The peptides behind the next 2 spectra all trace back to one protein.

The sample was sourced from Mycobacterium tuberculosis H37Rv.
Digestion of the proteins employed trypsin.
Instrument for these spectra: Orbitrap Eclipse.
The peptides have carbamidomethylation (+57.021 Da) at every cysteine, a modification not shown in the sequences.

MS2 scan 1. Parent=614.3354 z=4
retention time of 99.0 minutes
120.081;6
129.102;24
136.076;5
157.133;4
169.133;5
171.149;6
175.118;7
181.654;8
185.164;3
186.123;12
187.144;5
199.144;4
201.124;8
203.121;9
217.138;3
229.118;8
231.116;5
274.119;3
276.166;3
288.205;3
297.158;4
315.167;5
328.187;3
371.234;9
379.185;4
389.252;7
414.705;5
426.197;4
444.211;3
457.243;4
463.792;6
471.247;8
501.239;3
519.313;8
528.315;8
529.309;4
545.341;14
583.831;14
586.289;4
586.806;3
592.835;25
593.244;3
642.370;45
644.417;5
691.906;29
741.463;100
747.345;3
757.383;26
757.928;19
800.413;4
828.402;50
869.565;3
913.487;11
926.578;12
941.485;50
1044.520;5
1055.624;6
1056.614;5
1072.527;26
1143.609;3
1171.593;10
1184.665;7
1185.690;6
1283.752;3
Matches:
1) ALRDWDALMVVEEGKPVGVITR 99%
Ion assignments:
120.081;6 = ?
129.102;24 = ?
136.076;5 = ?
157.133;4 = a2
169.133;5 = ?
171.149;6 = VV-CO internal
175.118;7 = y1
181.654;8 = ?
185.164;3 = ?
186.123;12 = y3-H2O²⁺
187.144;5 = ?
199.144;4 = VV internal
201.124;8 = VE-CO internal
203.121;9 = MV-CO internal
217.138;3 = ?
229.118;8 = VE internal
231.116;5 = MV internal
274.119;3 = ?
276.166;3 = y2
288.205;3 = ?
297.158;4 = EGK-H2O internal
315.167;5 = EGK internal
328.187;3 = VVE internal
371.234;9 = y7²⁺
379.185;4 = b6²⁺
389.252;7 = y3
414.705;5 = b7²⁺
426.197;4 = ?
444.211;3 = EEGK internal
457.243;4 = ?
463.792;6 = y9²⁺
471.247;8 = b8²⁺
501.239;3 = ?
519.313;8 = y10-H2O²⁺
528.315;8 = y10²⁺
529.309;4 = ?
545.341;14 = y5
583.831;14 = y11-H2O²⁺
586.289;4 = ?
586.806;3 = ?
592.835;25 = y11²⁺
593.244;3 = ?
642.370;45 = y12²⁺
644.417;5 = y6
691.906;29 = y13²⁺
741.463;100 = y7
747.345;3 = ?
757.383;26 = ?
757.928;19 = ?
800.413;4 = ?
828.402;50 = b7
869.565;3 = y8
913.487;11 = a8
926.578;12 = y9
941.485;50 = b8
1044.520;5 = ?
1055.624;6 = y10
1056.614;5 = ?
1072.527;26 = b9
1143.609;3 = ?
1171.593;10 = b10
1184.665;7 = y11
1185.690;6 = ?
1283.752;3 = ?

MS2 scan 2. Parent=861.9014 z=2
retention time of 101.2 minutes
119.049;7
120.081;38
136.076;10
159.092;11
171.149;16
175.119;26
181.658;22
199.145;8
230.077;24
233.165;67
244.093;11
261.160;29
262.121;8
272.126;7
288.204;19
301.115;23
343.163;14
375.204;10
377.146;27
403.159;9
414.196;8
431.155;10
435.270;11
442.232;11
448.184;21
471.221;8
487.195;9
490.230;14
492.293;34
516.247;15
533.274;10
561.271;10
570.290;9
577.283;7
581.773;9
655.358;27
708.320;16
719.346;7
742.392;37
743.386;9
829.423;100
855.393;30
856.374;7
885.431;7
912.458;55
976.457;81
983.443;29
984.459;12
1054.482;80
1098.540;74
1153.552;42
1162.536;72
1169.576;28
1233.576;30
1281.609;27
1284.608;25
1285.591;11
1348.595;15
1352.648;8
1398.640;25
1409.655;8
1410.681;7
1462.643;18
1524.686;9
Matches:
1) IFNDAWM[Oxidation]SSYGFLR 99%
Ion assignments:
119.049;7 = ?
120.081;38 = imm(F)
136.076;10 = imm(Y)
159.092;11 = imm(W)
171.149;16 = ?
175.119;26 = y1
181.658;22 = ?
199.145;8 = ?
230.077;24 = ND internal
233.165;67 = a2
244.093;11 = ?
261.160;29 = b2
262.121;8 = FN internal
272.126;7 = ?
288.204;19 = y2
301.115;23 = NDA internal
343.163;14 = ?
375.204;10 = b3
377.146;27 = FND internal
403.159;9 = ?
414.196;8 = ?
431.155;10 = ?
435.270;11 = y3
442.232;11 = ?
448.184;21 = FNDA internal
471.221;8 = ?
487.195;9 = NDAW internal
490.230;14 = b4
492.293;34 = y4
516.247;15 = ?
533.274;10 = a5
561.271;10 = b5
570.290;9 = ?
577.283;7 = ?
581.773;9 = y9²⁺
655.358;27 = y5
708.320;16 = ?
719.346;7 = ?
742.392;37 = y6
743.386;9 = ?
829.423;100 = y7
855.393;30 = ?
856.374;7 = ?
885.431;7 = ?
912.458;55 = y8-CH4SO
976.457;81 = y8
983.443;29 = ?
984.459;12 = ?
1054.482;80 = ?
1098.540;74 = y9-CH4SO
1153.552;42 = ?
1162.536;72 = y9
1169.576;28 = y10-CH4SO
1233.576;30 = y10
1281.609;27 = ?
1284.608;25 = y11-CH4SO
1285.591;11 = ?
1348.595;15 = y11
1352.648;8 = ?
1398.640;25 = y12-CH4SO
1409.655;8 = ?
1410.681;7 = ?
1462.643;18 = y12
1524.686;9 = ?
Likely interfering peptide: VVDGAQVAQFMCELR, charge 2, m/z 861.92; its peaks: b2 199.15, b5 442.23, b6 570.29, y5 708.32, y6 855.39, y7 983.44, y8 1054.48, y9 1153.55, y10 1281.61, y11 1352.65

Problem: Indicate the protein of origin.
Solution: Probable cystathionine beta-synthase Rv1077 (cbs, P9WP51).

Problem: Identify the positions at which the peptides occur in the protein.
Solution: IFNDAWMSSYGFLR (305-318), ALRDWDALMVVEEGKPVGVITR (429-450).

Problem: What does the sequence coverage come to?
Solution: 36 of 464 residues; coverage 8%.